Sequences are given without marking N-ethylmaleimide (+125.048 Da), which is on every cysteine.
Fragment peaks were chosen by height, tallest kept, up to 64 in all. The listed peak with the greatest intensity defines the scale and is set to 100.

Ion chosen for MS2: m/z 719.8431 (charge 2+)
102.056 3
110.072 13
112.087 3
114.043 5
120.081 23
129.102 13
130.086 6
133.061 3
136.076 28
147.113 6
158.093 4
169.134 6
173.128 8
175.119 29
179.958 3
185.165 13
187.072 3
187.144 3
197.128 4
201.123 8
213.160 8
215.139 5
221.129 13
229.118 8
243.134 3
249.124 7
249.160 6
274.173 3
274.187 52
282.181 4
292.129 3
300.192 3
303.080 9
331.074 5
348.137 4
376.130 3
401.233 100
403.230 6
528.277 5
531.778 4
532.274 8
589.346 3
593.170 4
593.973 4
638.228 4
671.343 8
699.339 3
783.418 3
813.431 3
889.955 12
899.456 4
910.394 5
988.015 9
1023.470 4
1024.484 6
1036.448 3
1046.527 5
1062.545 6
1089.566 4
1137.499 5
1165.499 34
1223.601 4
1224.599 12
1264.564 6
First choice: CFFDIREEVR
Match confidence: very strong, 99%
Mods: only the fixed ones; Molecular formula: C64H95N17O19S; Theoretical neutral mass: 1437.6711 Da; Precursor mass error: +0.4 ppm; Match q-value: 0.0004; Observed mass: 1437.672 Da; Order taken from the database: C1-F2, F3-D4, I5-R6
Peak assignments:
- 175.12: y1
- 274.19: y2
- 403.23: y3
- 532.27: y4
- 401.23: y6(2+)
- 376.13: b2
- 638.23: b4
- 1036.45: b7
- 1165.50: b8
- 1264.56: b9
- 158.09: y1-17
- 671.34: y5-17
- 899.46: y7-17
- 1046.53: y8-17
- 348.14: a2
- 1137.50: a8
- 201.12: DI-28 internal
- 229.12: DI internal
- 528.28: IREE internal
- 102.06: E immonium
- 112.09: R-17 immonium
- 120.08: F immonium

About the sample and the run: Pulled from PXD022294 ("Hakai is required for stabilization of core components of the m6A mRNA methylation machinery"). The sample originates from Drosophila melanogaster. Conditions of this sample: strain: S2R+; material: cells; genotype: control knockdown (lacZ dsRNA). The enzyme used for digestion was trypsin. Instrument: Q Exactive Plus, HCD.